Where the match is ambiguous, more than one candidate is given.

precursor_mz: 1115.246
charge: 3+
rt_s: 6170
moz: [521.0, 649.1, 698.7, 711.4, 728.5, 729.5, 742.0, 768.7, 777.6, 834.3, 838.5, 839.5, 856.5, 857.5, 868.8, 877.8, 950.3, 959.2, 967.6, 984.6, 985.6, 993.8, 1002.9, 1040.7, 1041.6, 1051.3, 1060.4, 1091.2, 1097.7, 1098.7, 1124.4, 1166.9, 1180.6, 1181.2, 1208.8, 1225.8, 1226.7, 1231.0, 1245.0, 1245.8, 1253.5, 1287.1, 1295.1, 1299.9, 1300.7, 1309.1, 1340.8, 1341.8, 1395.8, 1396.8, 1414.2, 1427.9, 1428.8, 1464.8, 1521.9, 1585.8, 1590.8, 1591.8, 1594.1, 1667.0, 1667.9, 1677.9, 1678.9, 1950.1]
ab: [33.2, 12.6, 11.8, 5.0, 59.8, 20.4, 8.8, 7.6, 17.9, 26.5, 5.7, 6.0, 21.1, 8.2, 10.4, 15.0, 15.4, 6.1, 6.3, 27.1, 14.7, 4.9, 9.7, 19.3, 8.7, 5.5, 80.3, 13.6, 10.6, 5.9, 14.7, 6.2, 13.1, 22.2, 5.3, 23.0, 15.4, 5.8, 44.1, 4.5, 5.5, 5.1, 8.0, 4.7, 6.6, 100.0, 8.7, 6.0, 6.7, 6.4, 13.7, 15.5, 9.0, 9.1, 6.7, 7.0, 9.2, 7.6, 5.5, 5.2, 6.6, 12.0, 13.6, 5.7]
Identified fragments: 521.0 -> b7 2+ | 649.1 -> b9 2+ | 698.7 -> b10 2+ | 711.4 -> y6-NH3 | 728.5 -> y6 | 729.5 -> y6 13C | 742.0 -> b11 2+ | 777.6 -> b12 2+ | 834.3 -> b13 2+ | 856.5 -> y7 | 857.5 -> y7 13C | 868.8 -> b14-H2O 2+ | 877.8 -> b14 2+ | 950.3 -> b15-H2O 2+ | 959.2 -> b15 2+ | 967.6 -> y8-NH3 | 984.6 -> y8 | 985.6 -> y8 13C | 993.8 -> b16-H2O 2+ | 1002.9 -> b16 2+ | 1040.7 -> b7 | 1041.6 -> b7 13C | 1051.3 -> b17-H2O 2+ | 1060.4 -> b17 2+ | 1097.7 -> y9 | 1098.7 -> y9 13C | 1124.4 -> b18 2+ | 1180.6 -> b19 2+ | 1208.8 -> y10-NH3 | 1225.8 -> y10 | 1226.7 -> y10 13C | 1245.0 -> b20 2+ | 1299.9 -> b21-H2O 2+ | 1309.1 -> b21 2+ | 1340.8 -> y11 | 1341.8 -> y11 13C | 1395.8 -> b10 | 1396.8 -> b10 13C | 1414.2 -> b23 2+ | 1427.9 -> y12 | 1428.8 -> y12 13C | 1590.8 -> y13 | 1591.8 -> y13 13C | 1667.0 -> b13 | 1667.9 -> b13 13C | 1677.9 -> y14 | 1678.9 -> y14 13C
Likeliest peptide: (+229.16)-RQPNISDQQVSALSYSDQIQQPLTNQR
Posterior probability: 99%
Mods: a TMT 6/10/11-plex tag on the N-terminus | Formula: C138[13C]4H232N43[15N]O49 | Intensity explained: 86% | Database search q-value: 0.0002 | Protein: Isoform 1 of Dual specificity tyrosine-phosphorylation-regulated kinase 1A (DYRK1A, Q13627-2) | Measured neutral mass: 3342.716 Da

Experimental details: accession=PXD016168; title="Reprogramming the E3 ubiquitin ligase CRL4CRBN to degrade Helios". This one is from Homo sapiens. Sample details: run type: fraction series; strain: Jurkat; material: cells; health: T-cell acute lymphoblastic leukemia cell line; time: 4 hours; tmt channels: vehicle (DMSO) x3, ALV1 1 µM, ALV2 1 µM; fraction: 20. The digest was prepared with trypsin. Acquisition: CID on Orbitrap Fusion Lumos. The fragment scans are low resolution (about ±0.5 m/z).